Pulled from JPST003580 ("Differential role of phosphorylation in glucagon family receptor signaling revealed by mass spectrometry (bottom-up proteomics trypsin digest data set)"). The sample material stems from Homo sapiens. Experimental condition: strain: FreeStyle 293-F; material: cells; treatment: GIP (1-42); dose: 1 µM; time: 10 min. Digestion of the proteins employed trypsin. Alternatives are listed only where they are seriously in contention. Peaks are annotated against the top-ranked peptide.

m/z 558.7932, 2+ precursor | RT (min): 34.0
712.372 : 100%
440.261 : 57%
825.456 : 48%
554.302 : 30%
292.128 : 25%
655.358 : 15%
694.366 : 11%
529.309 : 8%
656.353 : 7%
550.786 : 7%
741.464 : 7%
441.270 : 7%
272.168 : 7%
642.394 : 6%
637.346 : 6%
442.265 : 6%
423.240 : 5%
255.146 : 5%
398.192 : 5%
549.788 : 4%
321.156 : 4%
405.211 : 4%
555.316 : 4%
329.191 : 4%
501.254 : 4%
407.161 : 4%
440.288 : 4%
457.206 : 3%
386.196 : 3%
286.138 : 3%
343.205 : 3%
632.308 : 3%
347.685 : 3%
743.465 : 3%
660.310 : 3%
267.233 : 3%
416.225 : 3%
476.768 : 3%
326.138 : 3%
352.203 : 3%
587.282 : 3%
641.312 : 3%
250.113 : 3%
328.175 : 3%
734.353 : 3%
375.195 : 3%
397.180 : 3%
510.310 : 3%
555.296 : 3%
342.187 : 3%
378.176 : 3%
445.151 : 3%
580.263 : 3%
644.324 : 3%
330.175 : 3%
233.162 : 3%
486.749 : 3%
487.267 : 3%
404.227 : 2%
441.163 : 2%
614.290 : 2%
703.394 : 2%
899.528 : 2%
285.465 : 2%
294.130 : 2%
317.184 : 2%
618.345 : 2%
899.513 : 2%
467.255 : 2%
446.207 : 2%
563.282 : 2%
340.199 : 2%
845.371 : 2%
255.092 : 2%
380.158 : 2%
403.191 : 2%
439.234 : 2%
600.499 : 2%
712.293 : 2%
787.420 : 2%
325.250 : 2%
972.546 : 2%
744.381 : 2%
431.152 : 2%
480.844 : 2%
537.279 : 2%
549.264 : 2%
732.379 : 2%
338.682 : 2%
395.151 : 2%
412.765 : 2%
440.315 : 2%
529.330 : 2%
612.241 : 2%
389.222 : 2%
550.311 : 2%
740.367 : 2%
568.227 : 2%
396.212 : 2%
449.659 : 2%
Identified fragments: 712.37 is y7, 440.26 is y4, 825.46 is y8, 554.30 is y5, 292.13 is b3, 655.36 is y6, 694.37 is y7-H2O, 272.17 is y2, 637.35 is y6-H2O, 423.24 is y4-NH3, 255.15 is y2-NH3, 549.79 is prec-H2O(2+), 405.21 is b4, 343.21 is y3, 347.69 is y7-H2O(2+), 328.18 is y6(2+), 404.23 is y8-H2O(2+), 563.28 is b6, 537.28 is y5-NH3
ID: SGFLGTNPAPR (near certain, 99%)
PTMs: none; Molecular formula: C49H77N15O15; Precursor error: -0.5 ppm; Matched intensity: 58%; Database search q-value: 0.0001; From protein: Decreased expression in renal and prostate cancer protein (DERPC, P0CG12); Stretches of unproven order: S1-F3, P10-R11